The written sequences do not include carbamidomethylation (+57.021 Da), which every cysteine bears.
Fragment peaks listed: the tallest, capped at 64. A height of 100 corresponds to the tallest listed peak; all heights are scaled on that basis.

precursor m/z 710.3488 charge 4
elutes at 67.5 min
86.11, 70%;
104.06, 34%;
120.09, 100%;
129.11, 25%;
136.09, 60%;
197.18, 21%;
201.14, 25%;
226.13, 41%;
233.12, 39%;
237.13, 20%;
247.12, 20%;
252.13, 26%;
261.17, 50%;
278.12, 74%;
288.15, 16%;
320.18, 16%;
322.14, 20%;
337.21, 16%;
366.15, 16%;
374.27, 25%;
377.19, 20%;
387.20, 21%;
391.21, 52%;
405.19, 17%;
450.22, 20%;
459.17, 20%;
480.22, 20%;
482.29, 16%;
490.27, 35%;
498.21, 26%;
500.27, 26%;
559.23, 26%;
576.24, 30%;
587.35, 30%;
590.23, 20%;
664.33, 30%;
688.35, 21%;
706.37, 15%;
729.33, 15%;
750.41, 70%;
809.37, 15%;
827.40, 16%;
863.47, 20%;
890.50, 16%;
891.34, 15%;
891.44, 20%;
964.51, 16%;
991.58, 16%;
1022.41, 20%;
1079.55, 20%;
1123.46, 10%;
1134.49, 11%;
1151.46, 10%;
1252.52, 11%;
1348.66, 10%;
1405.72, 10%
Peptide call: VGTM[Oxidation]GNLSDMFTYGVGIDTLYNVINK (98%)
Elemental formula: C125H196N30O41S2
Calculated monoisotopic mass: 2837.3616 Da
Mass error: +1.6 ppm
Share of listed intensity explained: 50%
Bond coverage: 14 of 25
Order not shown by the fragments: V1-M4, G5-N6, L7-D9, F11-Y13, V15-I17, N25-K26
Annotated peaks:
86.11 → imm(L/I)
104.06 → imm(M)
120.09 → imm(F)
129.11 → a2 or y1-H2O
136.09 → imm(Y)
237.13 → y4^2
261.17 → y2
374.27 → y3
377.19 → a4
387.20 → b4-H2O
405.19 → b4
559.23 → b6-NH3
576.24 → b6
587.35 → y5
750.41 → y6
863.47 → y7
891.44 → b9
964.51 → y8
1022.41 → b10
1079.55 → y9
1151.46 → b11-H2O
1252.52 → b12-H2O
1348.66 → y12
1405.72 → y13

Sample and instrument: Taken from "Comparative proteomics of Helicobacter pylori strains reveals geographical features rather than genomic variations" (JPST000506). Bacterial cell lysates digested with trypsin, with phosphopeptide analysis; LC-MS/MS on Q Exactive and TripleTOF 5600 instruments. The sample: organism: Helicobacter pylori. The sample was digested using trypsin. Fragment m/z values are accurate only to about 0.5.